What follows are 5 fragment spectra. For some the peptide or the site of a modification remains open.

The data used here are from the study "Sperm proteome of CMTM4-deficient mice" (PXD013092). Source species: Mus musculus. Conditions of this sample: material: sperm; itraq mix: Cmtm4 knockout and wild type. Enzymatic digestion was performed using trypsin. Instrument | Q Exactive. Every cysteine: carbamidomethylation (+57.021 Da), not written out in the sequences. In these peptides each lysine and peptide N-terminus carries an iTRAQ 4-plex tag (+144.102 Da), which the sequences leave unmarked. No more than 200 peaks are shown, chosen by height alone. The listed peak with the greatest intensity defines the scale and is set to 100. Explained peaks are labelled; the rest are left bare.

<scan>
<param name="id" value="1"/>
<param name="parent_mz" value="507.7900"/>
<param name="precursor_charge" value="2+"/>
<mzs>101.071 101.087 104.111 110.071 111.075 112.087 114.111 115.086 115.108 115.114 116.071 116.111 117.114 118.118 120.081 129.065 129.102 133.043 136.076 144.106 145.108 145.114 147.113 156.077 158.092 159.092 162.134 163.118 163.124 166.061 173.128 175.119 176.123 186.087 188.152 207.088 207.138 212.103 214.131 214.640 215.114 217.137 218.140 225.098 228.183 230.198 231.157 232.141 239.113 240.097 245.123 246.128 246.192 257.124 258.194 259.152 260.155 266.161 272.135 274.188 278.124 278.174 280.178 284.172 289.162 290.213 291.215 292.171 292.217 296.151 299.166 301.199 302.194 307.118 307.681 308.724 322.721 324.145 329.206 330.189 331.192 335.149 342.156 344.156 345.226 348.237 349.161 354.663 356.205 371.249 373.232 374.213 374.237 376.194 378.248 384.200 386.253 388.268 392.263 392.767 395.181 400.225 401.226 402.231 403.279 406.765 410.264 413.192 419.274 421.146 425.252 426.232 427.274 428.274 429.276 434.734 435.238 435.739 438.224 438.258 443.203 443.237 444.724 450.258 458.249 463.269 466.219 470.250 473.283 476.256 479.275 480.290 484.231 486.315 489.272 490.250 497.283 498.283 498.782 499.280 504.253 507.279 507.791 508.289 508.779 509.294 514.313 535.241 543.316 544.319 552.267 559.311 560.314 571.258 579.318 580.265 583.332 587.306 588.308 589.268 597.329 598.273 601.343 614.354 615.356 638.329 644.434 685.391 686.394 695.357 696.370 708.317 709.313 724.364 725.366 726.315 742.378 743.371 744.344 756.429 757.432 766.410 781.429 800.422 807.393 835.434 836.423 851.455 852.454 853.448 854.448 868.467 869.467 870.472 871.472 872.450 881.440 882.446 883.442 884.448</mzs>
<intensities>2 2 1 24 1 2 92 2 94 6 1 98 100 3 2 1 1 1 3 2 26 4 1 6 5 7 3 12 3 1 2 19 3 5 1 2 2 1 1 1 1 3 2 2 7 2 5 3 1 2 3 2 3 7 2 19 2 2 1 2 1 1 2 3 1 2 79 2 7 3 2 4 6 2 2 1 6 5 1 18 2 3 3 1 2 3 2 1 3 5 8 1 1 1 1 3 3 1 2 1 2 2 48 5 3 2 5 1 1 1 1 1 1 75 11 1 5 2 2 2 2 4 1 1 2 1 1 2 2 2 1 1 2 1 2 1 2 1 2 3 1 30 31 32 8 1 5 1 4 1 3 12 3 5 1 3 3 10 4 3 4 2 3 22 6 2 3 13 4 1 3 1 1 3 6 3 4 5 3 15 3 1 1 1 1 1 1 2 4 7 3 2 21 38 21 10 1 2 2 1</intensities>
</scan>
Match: no reliable match

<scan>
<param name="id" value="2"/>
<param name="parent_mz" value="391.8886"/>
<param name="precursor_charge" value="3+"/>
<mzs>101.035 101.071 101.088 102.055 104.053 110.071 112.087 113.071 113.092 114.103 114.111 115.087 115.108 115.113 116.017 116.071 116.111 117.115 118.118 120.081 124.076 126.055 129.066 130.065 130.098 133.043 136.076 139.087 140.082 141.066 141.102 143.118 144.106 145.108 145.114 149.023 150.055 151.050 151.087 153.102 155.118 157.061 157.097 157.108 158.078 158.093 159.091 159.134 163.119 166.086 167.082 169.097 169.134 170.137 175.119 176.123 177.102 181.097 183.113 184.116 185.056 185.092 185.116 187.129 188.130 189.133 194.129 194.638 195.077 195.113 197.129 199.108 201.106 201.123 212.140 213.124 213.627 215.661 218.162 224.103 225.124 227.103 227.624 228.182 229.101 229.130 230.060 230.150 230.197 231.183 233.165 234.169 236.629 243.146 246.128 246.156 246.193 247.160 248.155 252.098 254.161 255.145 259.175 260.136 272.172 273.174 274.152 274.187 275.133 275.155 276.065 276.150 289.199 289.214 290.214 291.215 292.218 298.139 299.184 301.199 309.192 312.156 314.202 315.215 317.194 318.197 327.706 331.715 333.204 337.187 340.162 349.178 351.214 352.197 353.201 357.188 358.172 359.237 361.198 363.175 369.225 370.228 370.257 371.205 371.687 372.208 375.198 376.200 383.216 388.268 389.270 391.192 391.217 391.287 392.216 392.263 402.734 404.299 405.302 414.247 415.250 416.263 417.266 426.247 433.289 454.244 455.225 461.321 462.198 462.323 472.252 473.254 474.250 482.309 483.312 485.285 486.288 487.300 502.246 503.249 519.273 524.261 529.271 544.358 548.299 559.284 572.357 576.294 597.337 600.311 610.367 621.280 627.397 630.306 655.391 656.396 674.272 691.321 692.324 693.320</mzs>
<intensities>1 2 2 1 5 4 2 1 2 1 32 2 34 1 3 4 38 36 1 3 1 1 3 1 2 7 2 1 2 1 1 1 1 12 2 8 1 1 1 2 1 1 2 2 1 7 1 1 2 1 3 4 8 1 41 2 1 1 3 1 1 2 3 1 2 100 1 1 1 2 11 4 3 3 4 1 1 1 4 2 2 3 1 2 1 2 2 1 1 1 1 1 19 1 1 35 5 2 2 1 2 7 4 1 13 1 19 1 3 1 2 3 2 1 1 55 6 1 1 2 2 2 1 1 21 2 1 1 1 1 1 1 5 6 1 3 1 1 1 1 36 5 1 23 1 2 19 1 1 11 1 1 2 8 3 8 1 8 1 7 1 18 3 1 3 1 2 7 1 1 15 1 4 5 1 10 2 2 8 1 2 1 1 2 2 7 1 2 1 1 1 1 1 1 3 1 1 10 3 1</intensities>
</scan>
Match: no peptide assigned

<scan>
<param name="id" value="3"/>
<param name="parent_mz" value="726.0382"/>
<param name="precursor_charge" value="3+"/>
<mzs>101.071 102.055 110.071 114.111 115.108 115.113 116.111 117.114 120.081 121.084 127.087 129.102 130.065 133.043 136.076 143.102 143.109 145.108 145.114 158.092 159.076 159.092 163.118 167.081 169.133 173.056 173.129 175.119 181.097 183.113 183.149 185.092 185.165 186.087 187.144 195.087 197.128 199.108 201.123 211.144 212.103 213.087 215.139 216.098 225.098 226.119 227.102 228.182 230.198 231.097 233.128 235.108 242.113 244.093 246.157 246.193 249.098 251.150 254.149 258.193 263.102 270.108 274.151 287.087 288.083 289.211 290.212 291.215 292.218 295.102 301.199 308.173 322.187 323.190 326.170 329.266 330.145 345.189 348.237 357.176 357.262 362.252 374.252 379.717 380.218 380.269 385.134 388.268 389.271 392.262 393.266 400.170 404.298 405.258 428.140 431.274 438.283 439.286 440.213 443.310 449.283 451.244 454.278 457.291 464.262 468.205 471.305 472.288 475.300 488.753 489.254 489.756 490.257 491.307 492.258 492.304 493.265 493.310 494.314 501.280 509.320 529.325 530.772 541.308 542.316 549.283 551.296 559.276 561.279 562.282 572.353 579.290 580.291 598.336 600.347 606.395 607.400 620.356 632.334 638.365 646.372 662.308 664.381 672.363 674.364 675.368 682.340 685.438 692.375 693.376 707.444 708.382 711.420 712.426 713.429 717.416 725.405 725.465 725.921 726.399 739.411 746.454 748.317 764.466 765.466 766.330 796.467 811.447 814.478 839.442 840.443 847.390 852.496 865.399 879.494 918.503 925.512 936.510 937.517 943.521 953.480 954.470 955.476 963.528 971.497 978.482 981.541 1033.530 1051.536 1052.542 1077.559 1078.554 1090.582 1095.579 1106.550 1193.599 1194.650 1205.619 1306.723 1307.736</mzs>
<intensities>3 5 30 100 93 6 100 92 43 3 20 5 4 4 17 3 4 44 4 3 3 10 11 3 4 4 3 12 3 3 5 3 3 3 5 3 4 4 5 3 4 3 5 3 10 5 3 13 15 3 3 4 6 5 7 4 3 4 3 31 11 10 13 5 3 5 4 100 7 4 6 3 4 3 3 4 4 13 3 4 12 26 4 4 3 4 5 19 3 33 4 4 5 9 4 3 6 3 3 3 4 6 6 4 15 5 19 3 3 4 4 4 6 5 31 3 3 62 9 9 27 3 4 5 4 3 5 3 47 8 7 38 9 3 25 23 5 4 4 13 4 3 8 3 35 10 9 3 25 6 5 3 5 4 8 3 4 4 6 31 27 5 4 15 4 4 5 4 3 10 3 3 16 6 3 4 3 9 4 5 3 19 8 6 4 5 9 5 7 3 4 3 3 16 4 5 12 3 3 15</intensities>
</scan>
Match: no reliable match

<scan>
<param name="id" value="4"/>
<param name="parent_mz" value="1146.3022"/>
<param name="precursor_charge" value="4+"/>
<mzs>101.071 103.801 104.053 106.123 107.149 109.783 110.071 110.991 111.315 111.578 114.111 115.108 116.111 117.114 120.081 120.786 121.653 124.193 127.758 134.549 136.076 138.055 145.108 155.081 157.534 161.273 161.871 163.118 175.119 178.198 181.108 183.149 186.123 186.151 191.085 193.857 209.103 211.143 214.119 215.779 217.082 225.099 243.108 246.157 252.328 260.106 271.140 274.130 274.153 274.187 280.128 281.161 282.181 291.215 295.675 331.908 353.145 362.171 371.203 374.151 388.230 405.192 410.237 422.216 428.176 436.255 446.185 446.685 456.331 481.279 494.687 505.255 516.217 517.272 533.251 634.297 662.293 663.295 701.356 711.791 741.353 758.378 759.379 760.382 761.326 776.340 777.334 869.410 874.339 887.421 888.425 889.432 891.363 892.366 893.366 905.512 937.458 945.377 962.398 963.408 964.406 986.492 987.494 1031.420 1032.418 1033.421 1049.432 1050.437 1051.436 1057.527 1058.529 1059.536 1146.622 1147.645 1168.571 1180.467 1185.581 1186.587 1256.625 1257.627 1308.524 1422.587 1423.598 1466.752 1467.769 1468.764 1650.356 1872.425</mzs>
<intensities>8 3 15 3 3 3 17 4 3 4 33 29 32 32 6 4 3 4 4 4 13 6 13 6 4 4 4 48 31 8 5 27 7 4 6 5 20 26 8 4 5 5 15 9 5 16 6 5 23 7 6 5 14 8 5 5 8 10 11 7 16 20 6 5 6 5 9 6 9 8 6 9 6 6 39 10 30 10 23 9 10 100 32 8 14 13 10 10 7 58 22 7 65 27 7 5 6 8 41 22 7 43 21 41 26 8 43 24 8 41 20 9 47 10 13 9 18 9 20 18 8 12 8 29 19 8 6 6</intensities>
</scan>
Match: none found

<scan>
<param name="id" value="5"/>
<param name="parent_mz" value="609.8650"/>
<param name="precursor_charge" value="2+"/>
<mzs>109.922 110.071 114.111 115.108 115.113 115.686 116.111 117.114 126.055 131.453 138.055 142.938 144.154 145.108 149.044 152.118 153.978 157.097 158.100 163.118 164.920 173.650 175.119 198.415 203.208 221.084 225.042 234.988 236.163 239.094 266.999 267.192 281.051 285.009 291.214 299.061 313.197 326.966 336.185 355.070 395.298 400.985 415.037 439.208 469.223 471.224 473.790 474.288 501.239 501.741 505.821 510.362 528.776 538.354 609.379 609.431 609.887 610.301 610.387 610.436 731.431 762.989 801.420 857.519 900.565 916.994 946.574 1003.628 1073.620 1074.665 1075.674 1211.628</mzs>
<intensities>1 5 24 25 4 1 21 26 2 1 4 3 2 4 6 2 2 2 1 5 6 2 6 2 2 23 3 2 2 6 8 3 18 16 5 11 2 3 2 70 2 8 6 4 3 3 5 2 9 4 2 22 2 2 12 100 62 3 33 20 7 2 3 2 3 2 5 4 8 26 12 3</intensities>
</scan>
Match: unidentified